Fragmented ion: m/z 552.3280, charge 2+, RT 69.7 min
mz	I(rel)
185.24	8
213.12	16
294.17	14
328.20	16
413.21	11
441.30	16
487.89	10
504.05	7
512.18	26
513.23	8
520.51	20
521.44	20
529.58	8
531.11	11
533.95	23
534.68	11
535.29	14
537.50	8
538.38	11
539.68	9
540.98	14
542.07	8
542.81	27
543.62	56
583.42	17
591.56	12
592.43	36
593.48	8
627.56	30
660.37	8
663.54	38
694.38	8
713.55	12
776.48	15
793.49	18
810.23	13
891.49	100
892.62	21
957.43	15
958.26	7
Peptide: VLDLAANIFK
Reliability: firm, 99%
Other possibilities: nothing close
Mods: none | Formula: C52H86N12O14 | Error: +2.5 ppm | Intensity explained: 61% | Bond coverage: 7 of 9 | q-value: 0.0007
Fragment matches: [(185.24, "a2"), (213.12, "b2"), (294.17, "y2"), (328.20, "b3"), (413.21, "a4"), (441.30, "b4"), (512.18, "b5"), (513.23, "b5 isotope"), (543.62, "precursor-H2O++"), (583.42, "b6"), (592.43, "y5"), (593.48, "y5 isotope"), (663.54, "y6"), (776.48, "y7"), (793.49, "b8-NH3"), (891.49, "y8"), (892.62, "y8 isotope"), (957.43, "b9"), (958.26, "b9 isotope")]

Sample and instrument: Sample origin: Magallana gigas. Conditions of this sample: material: gill mitochondria. The protein sample was treated with trypsin for digestion. The peptide ions were fragmented by CID. The fragment scans are low resolution (about ±0.5 m/z).